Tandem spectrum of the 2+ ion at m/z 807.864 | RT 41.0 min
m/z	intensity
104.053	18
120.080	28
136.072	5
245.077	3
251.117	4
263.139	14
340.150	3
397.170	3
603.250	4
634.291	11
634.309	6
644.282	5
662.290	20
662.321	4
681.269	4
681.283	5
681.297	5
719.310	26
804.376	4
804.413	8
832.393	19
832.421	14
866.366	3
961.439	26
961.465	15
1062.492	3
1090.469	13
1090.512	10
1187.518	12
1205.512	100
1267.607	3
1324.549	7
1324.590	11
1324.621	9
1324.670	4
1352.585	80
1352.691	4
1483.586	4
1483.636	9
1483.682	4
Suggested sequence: [-17.0265]-QDLGQHGLEEDFML - almost certain, 99%
Formula: C70H103N17O25S; Monoisotopic mass: 1613.7032 Da; Matched intensity: 77%; Precursor neutral mass: 1613.713 Da; Residues whose order the peaks leave open: Q1-L3, Q5-H6
Fragment assignments: y2 at 263.139 | b3 at 340.150 | b4 at 397.170 | b6 at 662.290 | b7 at 719.310 | b8 at 832.393 | b9 at 961.439 | b10 at 1090.469 | b11 at 1205.512 | b11^2+ at 603.250 | b12 at 1352.585 | b13 at 1483.636 | b6-18 at 644.282 | b11-18 at 1187.518 | a6 at 634.291 | a10 at 1062.492 | a12 at 1324.590 | int(ED) at 245.077 | imm M at 104.053 | imm F at 120.080

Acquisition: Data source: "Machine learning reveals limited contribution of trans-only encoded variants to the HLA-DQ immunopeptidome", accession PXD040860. Organism: Homo sapiens. Recorded for this sample: run type: fraction series; strain: IHW09023; material: HLA-homozygous B lymphoblastoid cells; medium: RPMI with 15% fetal bovine serum and sodium pyruvate; extract: HLA-DQ-bound peptides (SPVL3 antibody affinity eluate); fraction: RP-HPLC fraction 26. The analysis was done without digesting the sample with a protease. For these measurements the instrument was TripleTOF 5600.